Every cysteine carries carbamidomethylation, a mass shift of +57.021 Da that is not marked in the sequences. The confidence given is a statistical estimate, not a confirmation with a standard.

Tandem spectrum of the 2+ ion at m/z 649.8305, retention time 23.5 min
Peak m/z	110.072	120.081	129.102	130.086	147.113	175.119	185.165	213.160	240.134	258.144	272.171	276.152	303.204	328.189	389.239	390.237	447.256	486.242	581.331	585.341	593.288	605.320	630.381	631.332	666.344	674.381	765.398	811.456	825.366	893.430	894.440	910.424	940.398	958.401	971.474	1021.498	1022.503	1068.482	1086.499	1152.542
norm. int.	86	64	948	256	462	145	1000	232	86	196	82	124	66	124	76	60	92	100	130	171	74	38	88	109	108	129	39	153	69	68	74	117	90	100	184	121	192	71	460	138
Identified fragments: 185.165 is a_2, 129.102 is y_1-H2O, 147.113 is y_1, 1086.499 is y_8, 130.086 is y_1-NH3, 213.160 is b_2, 258.144 is y_2-H2O, 971.474 is y_7, 811.456 is y_6, 1152.542 is b_9, 674.381 is y_5, 276.152 is y_2, 328.189 is b_3, 910.424 is b_7, 486.242 is y_7++, 110.072 is immonium H, 389.239 is y_3, 593.288 is y_9++, 1068.482 is y_8-H2O
Putative peptide: LVDCHRELEK
Chance of being right: 0.99
Chemical formula: C54H91N17O18S; Precursor error: +1.2 ppm; Explained intensity: 71%; Bonds covered: 8 of 9; From protein: DNA repair protein RAD50 (RAD50, Q92878); Residues: 322-331; Organism: Homo sapiens; Precursor neutral mass: 1297.646 Da; Residues the ladder does not order: R6-E7

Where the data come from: Sample from Homo sapiens. Experimental condition: material: cell line; strain: OVKATE. The protease here was trypsin. Fragmentation was carried out by HCD.